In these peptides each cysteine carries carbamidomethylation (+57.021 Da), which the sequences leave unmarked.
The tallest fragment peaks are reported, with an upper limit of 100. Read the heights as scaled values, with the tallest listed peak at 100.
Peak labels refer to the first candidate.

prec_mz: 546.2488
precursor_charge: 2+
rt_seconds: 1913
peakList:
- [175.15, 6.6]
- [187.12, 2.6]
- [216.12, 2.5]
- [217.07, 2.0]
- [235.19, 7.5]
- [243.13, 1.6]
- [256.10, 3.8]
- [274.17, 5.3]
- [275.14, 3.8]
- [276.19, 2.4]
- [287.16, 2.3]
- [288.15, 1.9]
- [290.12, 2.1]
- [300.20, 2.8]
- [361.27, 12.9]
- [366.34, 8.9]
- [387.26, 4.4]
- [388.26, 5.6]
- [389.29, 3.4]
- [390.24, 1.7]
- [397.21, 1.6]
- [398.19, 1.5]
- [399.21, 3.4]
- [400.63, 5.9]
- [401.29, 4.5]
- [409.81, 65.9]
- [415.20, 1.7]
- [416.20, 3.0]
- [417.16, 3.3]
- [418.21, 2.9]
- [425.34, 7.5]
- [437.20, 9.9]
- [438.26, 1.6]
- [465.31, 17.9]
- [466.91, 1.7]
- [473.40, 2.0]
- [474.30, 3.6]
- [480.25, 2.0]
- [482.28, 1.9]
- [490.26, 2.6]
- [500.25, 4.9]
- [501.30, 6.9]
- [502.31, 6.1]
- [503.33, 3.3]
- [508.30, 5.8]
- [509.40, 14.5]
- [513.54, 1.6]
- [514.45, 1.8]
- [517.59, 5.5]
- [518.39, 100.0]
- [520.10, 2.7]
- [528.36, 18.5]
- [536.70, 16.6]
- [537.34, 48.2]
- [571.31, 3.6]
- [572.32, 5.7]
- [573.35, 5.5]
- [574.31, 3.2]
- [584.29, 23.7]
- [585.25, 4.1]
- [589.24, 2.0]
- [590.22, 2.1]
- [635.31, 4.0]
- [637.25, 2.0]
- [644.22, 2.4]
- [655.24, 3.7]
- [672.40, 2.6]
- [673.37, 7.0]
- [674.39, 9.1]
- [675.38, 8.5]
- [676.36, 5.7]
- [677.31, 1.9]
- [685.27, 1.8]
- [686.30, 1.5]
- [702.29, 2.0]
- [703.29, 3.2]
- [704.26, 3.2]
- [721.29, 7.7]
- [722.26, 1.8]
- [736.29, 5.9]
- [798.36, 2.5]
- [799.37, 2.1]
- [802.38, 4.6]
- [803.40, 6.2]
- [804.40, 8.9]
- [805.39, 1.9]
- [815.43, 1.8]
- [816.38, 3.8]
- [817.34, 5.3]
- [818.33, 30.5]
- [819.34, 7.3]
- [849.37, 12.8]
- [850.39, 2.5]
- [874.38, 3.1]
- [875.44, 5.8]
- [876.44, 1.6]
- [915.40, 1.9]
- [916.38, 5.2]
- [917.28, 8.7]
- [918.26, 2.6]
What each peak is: 175.15 -> y1 +R; 290.12 -> y2 +D; 437.20 -> y3 +F; 584.29 -> y4 +F; 721.29 -> y5 +H; 361.27 -> y5^2+; 818.33 -> y6 +P; 409.81 -> y6^2+; 274.17 -> b3 +GSE; 655.24 -> b6 +PHF; 802.38 -> b7 +F; 917.28 -> b8 +D; 703.29 -> y5-18; 704.26 -> y5-17; 465.31 -> y7-18^2+; 256.10 -> b3-18; 490.26 -> b5-18; 537.34 -> parent-18^2+; 438.26 -> y3 iso1; 585.25 -> y4 iso1; 722.26 -> y5 iso1; 819.34 -> y6 iso1; 918.26 -> b8 iso1
Candidates, best first:
  GSEPHFFDR: high
Modifications: none
Monoisotopic mass: 1090.4832 Da
Matched intensity: 39%
Bond coverage: 6 of 8
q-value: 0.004
Neutral mass: 1090.483 Da
Termini: one end was not made by the enzyme

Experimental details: Instrument and fragmentation method: Orbitrap Fusion ETD, CID. Fragment masses are of low resolution, good to about 0.5 m/z. Sample: chemically synthesised peptides.